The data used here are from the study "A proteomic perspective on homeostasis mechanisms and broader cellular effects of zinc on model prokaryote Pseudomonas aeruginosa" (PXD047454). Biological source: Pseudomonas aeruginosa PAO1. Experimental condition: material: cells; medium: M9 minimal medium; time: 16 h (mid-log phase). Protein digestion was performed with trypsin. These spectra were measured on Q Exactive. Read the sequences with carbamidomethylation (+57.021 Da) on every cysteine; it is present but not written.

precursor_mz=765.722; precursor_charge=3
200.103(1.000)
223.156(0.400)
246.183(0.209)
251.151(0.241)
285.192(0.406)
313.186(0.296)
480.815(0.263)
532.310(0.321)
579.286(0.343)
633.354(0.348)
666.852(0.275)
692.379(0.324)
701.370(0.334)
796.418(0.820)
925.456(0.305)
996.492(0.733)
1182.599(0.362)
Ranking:
1. GAAIVAAMEEGLSVAEYTASQVK | 90%
Chemical formula: C99H163N25O35S
Matched intensity: 69%
Bond coverage: 9 of 22
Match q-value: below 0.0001
From protein: Crossover junction endodeoxyribonuclease RuvC (ruvC, Q51424)
Location: 86-108
Organism: Pseudomonas aeruginosa
Neutral mass: 2294.144 Da
Labelled peaks: b3 (200.103), y2 (246.183), a4 (285.192), b4 (313.186), y5 (532.310), y6 (633.354), y7 (796.418), y8 (925.456), y9 (996.492), y11 (1182.599)